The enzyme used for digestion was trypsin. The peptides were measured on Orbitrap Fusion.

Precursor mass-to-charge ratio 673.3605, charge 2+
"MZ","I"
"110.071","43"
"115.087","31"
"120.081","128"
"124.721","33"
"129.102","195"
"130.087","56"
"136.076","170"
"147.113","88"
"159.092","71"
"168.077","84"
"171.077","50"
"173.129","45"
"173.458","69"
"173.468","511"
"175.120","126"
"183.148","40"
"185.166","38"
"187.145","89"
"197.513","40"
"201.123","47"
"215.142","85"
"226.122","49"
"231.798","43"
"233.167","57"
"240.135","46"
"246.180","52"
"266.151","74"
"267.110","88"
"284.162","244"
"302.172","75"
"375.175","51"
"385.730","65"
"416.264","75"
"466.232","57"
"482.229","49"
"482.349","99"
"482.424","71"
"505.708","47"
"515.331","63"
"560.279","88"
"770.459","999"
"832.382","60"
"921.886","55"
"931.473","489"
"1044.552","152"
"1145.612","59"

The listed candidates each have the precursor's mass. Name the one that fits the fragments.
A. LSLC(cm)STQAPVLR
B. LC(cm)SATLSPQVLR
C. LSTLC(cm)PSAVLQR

C, i.e. LSTLC(cm)PSAVLQR. In terms of matched b and y ions, the counts are 3 for A, 2 for B and 11 for C.

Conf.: 0.99
Fragment matches:
175.120,y1
416.264,y3
515.331,y4
770.459,y7
385.730,y7^2
931.473,y8
466.232,y8^2
1044.552,y9
1145.612,y10
201.123,b2
302.172,b3
284.162,b3-18
173.129,a2
187.145,int. TL-28
215.142,int. TL